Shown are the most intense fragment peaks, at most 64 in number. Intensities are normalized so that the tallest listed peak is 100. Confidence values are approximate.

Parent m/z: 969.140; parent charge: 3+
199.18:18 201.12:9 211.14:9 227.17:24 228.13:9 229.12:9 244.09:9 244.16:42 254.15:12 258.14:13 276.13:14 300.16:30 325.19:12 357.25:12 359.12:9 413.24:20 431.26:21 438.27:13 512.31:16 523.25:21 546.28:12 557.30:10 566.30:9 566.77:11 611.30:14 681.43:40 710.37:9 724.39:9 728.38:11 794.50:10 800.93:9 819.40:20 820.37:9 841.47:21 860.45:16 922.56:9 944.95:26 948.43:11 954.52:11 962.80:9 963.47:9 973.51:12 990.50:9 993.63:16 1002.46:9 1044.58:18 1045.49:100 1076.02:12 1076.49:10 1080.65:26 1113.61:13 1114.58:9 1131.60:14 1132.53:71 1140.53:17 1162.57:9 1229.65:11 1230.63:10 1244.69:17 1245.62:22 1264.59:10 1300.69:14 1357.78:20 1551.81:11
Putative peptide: ADILVSELLGSFGDNELSPEC[+57.0215]LDGVQK
Posterior probability: 90%
Molecular formula: C125H201N31O46S
Explained intensity: 39%
Source protein: Protein arginine N-methyltransferase (100115766, A0A7M7G5J0)
Observed mass: 2904.398 Da
Stretches of unproven order: A1-I3, S6-E7, L9-E16, C21-L22, G24-K27
Labelled peaks:
199.18 18 none
201.12 9 none
211.14 9 none
227.17 24 none
228.13 9 none
229.12 9 none
244.09 9 none
244.16 42 none
254.15 12 none
258.14 13 y2-NH3
276.13 14 none
300.16 30 b3
325.19 12 none
357.25 12 none
359.12 9 none
413.24 20 b4
431.26 21 y4
438.27 13 none
512.31 16 b5
523.25 21 y9²⁺
546.28 12 y5
557.30 10 none
566.30 9 none
566.77 11 y10²⁺
611.30 14 none
681.43 40 none
710.37 9 b7-H2O
724.39 9 none
728.38 11 b7
794.50 10 none
800.93 9 none
819.40 20 y7
820.37 9 none
841.47 21 b8
860.45 16 none
922.56 9 none
944.95 26 none
948.43 11 y8
954.52 11 none
962.80 9 none
963.47 9 precursor-NH3³⁺
973.51 12 none
990.50 9 none
993.63 16 none
1002.46 9 none
1044.58 18 none
1045.49 100 y9
1076.02 12 none
1076.49 10 none
1080.65 26 none
1113.61 13 none
1114.58 9 none
1131.60 14 none
1132.53 71 y10
1140.53 17 none
1162.57 9 none
1229.65 11 none
1230.63 10 none
1244.69 17 none
1245.62 22 y11
1264.59 10 none
1300.69 14 none
1357.78 20 none
1551.81 11 none

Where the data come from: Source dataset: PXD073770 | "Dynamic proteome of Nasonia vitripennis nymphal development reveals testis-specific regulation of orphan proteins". The sample was prepared from Nasonia vitripennis. Protease: trypsin. Instrument | Q Exactive HF.